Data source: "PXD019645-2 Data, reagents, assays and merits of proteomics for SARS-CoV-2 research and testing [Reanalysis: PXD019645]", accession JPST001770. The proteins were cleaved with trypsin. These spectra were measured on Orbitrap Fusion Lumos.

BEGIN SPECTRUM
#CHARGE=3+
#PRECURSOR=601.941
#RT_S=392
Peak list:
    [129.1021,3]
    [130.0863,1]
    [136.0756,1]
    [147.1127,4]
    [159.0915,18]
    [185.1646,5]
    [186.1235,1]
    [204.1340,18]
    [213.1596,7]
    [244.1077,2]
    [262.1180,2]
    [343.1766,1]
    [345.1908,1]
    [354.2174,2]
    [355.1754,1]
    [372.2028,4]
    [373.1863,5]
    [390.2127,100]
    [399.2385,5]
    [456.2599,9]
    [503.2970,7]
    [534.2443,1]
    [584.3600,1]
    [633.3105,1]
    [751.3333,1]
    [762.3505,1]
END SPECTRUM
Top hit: DEHLQQYQEVC(cam)AQR
Confidence: strong
Modified residues: carbamidomethylation on C11
Elemental formula: C74H114N24O27S
Calculated monoisotopic mass: 1802.8006 Da
Explained intensity: 3%
Cleavages seen: 4 of 13
Peak labels: 751.3333 = b6, 762.3505 = y6, 136.0756 = imm. Y, 633.3105 = y5, 534.2443 = y4